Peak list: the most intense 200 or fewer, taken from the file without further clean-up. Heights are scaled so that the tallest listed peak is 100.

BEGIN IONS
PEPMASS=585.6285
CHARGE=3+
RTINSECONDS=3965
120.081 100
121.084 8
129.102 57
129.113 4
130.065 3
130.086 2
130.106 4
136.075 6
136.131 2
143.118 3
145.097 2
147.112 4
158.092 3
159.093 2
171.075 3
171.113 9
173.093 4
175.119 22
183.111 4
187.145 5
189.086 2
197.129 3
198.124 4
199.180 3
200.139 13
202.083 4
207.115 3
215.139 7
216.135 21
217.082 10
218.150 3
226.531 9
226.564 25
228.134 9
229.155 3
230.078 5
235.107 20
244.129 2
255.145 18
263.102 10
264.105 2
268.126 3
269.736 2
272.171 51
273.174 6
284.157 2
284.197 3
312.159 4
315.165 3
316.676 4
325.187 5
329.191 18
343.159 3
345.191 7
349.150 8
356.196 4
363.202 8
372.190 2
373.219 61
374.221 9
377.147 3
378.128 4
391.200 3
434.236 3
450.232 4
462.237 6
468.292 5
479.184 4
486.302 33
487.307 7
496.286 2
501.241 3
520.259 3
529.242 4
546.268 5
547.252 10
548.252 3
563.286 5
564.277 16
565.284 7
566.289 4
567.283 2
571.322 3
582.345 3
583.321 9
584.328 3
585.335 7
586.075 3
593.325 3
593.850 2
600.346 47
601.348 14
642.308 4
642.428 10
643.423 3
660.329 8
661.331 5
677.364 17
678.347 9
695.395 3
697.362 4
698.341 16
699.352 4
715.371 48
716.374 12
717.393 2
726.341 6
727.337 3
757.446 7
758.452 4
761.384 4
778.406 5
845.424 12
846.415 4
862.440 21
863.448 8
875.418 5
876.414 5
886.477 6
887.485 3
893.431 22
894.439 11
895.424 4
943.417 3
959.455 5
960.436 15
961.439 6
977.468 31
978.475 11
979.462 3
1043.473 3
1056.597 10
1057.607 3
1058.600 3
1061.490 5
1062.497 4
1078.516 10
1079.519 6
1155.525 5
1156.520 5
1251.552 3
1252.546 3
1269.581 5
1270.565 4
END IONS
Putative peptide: SKFSNLTDFDNLTPR
Chance of being right: 95%
Competing matches: KSFSNLTDFDNLTPR (confidence 5%)
The peaks leave doubt about the order of one residue pair.
Modified residues: none
Monoisotopic mass: 1753.8635 Da
Precursor error: +0.1 ppm
Matched intensity: 72%
Cleavages seen: 13 of 14
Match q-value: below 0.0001
Protein's organism: Fervidobacterium pennivorans
Residues the ladder does not order: S1-K2
Peak annotations, assuming the first: 175.119 y1 | 272.171 y2 | 373.219 y3 | 486.302 y4 | 600.346 y5 | 715.371 y6 | 862.440 y7 | 977.468 y8 | 1078.516 y9 | 216.135 b2 | 363.202 b3 | 450.232 b4 | 564.277 b5 | 677.364 b6 | 778.406 b7 | 893.431 b8 | 1155.525 b10 | 1269.581 b11 | 158.092 y1-NH3 | 255.145 y2-NH3 | 356.196 y3-NH3 | 468.292 y4-H2O | 583.321 y5-NH3 | 697.362 y6-H2O | 698.341 y6-NH3 | 959.455 y8-H2O | 960.436 y8-NH3 | 1061.490 y9-NH3 | 198.124 b2-H2O | 345.191 b3-H2O | 546.268 b5-H2O | 547.252 b5-NH3 | 660.329 b6-NH3 | 761.384 b7-NH3 | 875.418 b8-H2O | 876.414 b8-NH3 | 1251.552 b11-H2O | 187.145 internal LT-CO | 189.086 internal TD-CO | 197.129 internal LT-H2O | 200.139 internal NL-CO | 202.083 internal SN | 207.115 internal FS-CO | 215.139 internal LT | 217.082 internal TD | 228.134 internal NL | 230.078 internal DN | 235.107 internal FS | 263.102 internal DF | 315.165 internal SNL | 343.159 internal DNL | 349.150 internal FSN | 377.147 internal FDN | 378.128 internal DFD | 462.237 internal FSNL | 120.081 imm(F) | 129.113 imm(R) | 121.084 imm(F) 13C | 264.105 internal DF 13C | 273.174 y2 13C | 374.221 y3 13C | 487.307 y4 13C | 548.252 b5-NH3 13C | 565.284 b5 13C | 566.289 b5 13C2 | 584.328 y5-NH3 13C | 601.348 y5 13C | 661.331 b6-NH3 13C | 716.374 y6 13C | 863.448 y7 13C | 894.439 b8 13C | 961.439 y8-NH3 13C | 978.475 y8 13C | 1062.497 y9-NH3 13C | 1079.519 y9 13C | 1156.520 b10 13C | 1252.546 b11-H2O 13C

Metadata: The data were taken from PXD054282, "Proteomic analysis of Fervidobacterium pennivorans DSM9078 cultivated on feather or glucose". The sample derives from Fervidobacterium pennivorans DSM 9078. Conditions of this sample: strain: DSM 9078; genome: CP003260. enzyme=trypsin. Acquisition was done on Orbitrap Exploris 480.